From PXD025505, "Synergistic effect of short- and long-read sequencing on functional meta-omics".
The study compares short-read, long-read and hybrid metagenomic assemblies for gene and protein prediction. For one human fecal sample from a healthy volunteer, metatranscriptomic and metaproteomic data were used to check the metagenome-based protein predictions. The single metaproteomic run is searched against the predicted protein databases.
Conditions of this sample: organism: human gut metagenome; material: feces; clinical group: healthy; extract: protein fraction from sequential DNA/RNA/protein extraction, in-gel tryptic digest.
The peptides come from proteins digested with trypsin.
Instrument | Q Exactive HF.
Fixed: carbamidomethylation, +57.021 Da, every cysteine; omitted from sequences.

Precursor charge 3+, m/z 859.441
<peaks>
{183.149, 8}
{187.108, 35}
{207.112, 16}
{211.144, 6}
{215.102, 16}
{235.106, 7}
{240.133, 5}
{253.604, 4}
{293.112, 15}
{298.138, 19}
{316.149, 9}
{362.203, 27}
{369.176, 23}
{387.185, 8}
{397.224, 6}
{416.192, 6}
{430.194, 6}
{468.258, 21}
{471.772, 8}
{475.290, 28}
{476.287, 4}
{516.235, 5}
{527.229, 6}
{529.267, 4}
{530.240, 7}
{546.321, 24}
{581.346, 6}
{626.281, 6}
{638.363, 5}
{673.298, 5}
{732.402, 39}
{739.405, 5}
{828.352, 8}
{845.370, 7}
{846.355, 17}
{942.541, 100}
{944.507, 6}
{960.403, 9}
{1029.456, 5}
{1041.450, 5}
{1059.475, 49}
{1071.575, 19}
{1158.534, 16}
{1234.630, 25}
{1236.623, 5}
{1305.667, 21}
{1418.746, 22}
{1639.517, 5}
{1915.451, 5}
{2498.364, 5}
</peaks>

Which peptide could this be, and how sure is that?
DVTAEQMANVVIAYEPIWAIGTGK
Chance of being right: 99%

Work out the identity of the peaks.
362.203 y4 | 475.290 y5 | 546.321 y6 | 732.402 y7 | 942.541 y9 | 471.772 y9++ | 1071.575 y10 | 1234.630 y11 | 1305.667 y12 | 1418.746 y13 | 215.102 b2 | 316.149 b3 | 387.185 b4 | 516.235 b5 | 846.355 b8 | 960.403 b9 | 1059.475 b10 | 1158.534 b11 | 298.138 b3-H2O | 369.176 b4-H2O | 626.281 b6-H2O | 828.352 b8-H2O | 1041.450 b10-H2O | 187.108 a2 | 183.149 internal-PI-CO | 207.112 internal-AY-CO | 211.144 internal-PI | 235.106 internal-AY | 293.112 internal-YE | 397.224 internal-PIW | 416.192 internal-MANV | 430.194 internal-TAEQ | 468.258 internal-PIWA | 638.363 internal-PIWAIG

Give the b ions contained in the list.
b2, b3, b4, b5, b8, b9, b10 and b11.